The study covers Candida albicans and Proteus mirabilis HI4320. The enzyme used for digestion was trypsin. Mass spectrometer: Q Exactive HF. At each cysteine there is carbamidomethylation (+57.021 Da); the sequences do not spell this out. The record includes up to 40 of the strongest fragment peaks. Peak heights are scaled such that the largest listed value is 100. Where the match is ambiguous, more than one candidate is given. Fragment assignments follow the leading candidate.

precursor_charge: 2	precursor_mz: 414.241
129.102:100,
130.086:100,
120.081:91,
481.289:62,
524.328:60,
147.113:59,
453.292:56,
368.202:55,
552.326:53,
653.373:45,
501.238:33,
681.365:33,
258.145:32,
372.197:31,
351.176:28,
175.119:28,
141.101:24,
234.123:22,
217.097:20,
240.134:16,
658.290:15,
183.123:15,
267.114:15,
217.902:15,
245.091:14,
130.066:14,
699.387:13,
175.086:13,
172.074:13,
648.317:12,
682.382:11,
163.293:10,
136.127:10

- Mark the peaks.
  129.102 y1-H2O
130.086 y1-NH3
147.113 y1
183.123 b1
258.145 y2-H2O
351.176 b3-NH3
368.202 b3
453.292 a4
481.289 b4
524.328 a5
552.326 b5
653.373 a6
681.365 b6

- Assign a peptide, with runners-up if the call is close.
  (+26)-RANLAEK - 85% or something unlisted - 15%